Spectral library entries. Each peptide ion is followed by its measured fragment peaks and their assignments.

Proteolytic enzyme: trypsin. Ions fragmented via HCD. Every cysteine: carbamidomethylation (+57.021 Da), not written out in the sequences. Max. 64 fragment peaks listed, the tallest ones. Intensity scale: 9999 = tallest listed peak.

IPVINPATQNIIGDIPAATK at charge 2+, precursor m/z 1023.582
141.1023=1388 [int(PA-CO)],
147.1128=1515 [y1],
167.0813=631,
169.0970=3452 [int(PA)],
169.1335=4018 [int(PV-CO)],
175.1191=1732,
183.1123=824,
183.1493=3288 [a2],
185.1650=1476 [int(VI-CO)],
186.1237=1023,
197.1284=7060 [int(PV)],
200.1388=1077 [int(IN-CO)],
201.1230=944,
211.1441=8525 [b2],
212.1027=1584 [int(NP)],
213.1595=797 [int(VI)],
214.1186=959,
228.1339=2108 [int(IN)],
230.1140=622 [int(TQ)],
230.1500=588 [y2-H2O],
240.1344=2297 [int(PAA)],
243.1087=608 [int(QN)],
248.1602=2391 [y2],
252.1341=584 [int(PAT-H2O)],
270.1446=836 [int(PAT)],
272.1727=684,
282.2171=640 [a3],
283.1405=872 [int(NPA)],
286.1399=881 [int(IGD)],
288.2035=884,
292.2019=811 [b3-H2O],
310.2121=9042 [b3],
311.1721=991,
319.1961=2014 [y3],
323.1716=1219,
327.2027=630 [int(VIN)],
341.1819=1345 [int(PAAT)],
341.2194=618 [int(NII)],
344.1584=783 [int(TQN)],
353.2189=617 [int(IPAA)],
356.1939=716 [int(QNI)],
366.1787=782,
395.3028=1349 [a4],
398.2041=698 [int(PATQ)],
423.2965=1528 [b4],
424.2553=3862 [int(PVIN)],
469.2772=1153 [y5-H2O],
487.2871=9999 [y5],
492.3203=801,
495.2189=1015,
512.2449=1560 [int(PATQN)],
537.3387=1799 [b5],
597.3370=608,
600.3698=2544 [y6],
608.3048=1067,
625.3299=2137 [int(PATQNI)],
738.4163=836,
772.4183=2394 [y8],
885.4992=1824 [y9],
910.4589=1992,
1341.7411=649 [y13],
1348.5938=688,
1509.8289=1411 [y15],
1624.8722=582
Posterior probability: 0.99

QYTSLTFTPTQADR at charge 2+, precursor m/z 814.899
112.0867=903 [imm(R-NH3)],
115.0863=831,
116.0706=1044,
120.0808=3774 [imm(F)],
127.0864=1623,
129.0653=915,
129.1023=2876,
136.0755=5786 [imm(Y)],
143.1172=886,
147.1121=829,
150.0657=912,
153.0655=831,
158.0921=1457 [y1-NH3],
166.0612=1330,
166.0970=1568,
169.1328=839,
171.0756=1393,
173.1283=1027,
175.1187=9999 [y1],
185.0912=1107,
187.1438=7294,
194.0922=956,
197.1284=1817,
199.1800=888,
201.1226=933,
202.0854=1517,
212.1030=848,
215.1387=6240,
216.1345=1006,
219.1120=946,
221.1274=1063,
223.1553=2839,
234.1234=1210,
235.1191=3081,
246.1233=4157,
247.1071=5761,
251.1494=2359,
263.1503=1015,
264.1337=3174 [a2],
274.1172=1456 [b2-H2O],
275.1000=1391 [b2-NH3],
283.1404=1035,
284.1597=864,
292.1279=1265 [b2],
296.1959=1201,
309.1561=911,
375.1674=917 [b3-H2O],
427.1588=1409,
437.2861=1636,
445.1711=1228,
465.2828=1103,
561.3029=873,
593.3397=2619,
687.3412=3186 [y6],
788.3895=1143 [y7],
935.4620=1905 [y8],
937.5074=876,
1024.5487=1246,
1036.5059=2907 [y9],
1103.5830=852,
1121.5945=8451,
1147.5685=3503,
1164.5961=1937,
1236.6249=983 [y11]
Posterior probability: 0.99